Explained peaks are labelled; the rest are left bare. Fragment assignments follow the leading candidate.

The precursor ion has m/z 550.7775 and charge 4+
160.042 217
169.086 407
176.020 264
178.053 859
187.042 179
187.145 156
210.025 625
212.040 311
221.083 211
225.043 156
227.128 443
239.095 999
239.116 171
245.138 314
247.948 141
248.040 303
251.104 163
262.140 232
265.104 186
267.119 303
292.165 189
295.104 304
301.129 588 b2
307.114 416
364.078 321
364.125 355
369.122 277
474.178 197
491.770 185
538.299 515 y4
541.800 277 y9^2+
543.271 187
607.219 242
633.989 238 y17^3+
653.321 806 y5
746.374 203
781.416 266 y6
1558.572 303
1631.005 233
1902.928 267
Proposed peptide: YHSTKSGDELTSLKDYVTR, probability 90%
Modified residues: none
Matched intensity: 21%
Bond coverage: 5 of 18
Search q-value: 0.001

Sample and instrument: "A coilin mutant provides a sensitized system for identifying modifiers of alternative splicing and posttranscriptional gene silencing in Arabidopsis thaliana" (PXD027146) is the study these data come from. This sample is of Arabidopsis thaliana origin. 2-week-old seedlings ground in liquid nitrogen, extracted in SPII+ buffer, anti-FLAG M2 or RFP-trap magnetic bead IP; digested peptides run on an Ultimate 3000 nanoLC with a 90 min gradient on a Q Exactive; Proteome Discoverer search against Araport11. Enzyme used for proteolysis: trypsin. The measurements used Q Exactive as the mass spectrometer and HCD for fragmentation.